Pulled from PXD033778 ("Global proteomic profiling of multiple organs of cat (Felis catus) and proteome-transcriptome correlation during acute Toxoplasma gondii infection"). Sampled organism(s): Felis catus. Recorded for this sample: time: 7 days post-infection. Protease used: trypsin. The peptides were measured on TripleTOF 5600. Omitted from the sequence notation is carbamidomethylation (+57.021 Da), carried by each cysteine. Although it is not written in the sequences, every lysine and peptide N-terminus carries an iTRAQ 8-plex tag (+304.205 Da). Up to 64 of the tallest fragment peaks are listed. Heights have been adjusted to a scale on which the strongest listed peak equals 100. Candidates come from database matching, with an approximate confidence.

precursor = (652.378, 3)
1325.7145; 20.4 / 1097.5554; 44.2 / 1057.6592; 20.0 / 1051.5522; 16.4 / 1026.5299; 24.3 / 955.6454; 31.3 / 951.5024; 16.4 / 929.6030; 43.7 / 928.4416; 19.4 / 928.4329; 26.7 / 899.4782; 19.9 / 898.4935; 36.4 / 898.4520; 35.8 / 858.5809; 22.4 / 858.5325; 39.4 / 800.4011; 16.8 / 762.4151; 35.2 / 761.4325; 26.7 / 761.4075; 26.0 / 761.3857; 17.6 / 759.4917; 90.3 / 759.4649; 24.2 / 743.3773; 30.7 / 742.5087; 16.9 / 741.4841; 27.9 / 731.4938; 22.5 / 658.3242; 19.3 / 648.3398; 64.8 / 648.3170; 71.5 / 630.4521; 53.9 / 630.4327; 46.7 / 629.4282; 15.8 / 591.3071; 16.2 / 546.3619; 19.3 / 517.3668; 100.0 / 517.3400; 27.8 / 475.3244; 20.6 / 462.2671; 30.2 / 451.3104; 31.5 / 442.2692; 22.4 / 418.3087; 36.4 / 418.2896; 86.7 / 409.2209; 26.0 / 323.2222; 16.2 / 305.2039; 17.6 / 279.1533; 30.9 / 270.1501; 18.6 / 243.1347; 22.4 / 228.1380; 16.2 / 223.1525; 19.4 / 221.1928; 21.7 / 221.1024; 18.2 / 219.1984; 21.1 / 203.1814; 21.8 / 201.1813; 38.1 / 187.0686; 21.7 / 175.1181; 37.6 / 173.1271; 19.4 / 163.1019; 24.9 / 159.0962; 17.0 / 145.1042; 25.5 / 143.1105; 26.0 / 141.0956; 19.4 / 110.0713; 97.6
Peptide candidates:
1. LVLEVAQHLGESTVR: 99%
Formula: C79[13C]7H147N24[15N]O26 | Calculated monoisotopic mass: 1954.1154 Da | Cleavages seen: 12 of 14 | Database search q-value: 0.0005 | Precursor neutral mass: 1954.112 Da
Labelled peaks:
- 175.12: y1
- 462.27: y4
- 591.31: y5
- 648.34: y6
- 761.41: y7
- 1026.53: y9
- 1097.56: y10
- 418.29: b1
- 517.37: b2
- 630.45: b3
- 759.49: b4
- 929.60: b6
- 1057.66: b7
- 741.48: b4-18
- 731.49: a4
- 110.07: imm H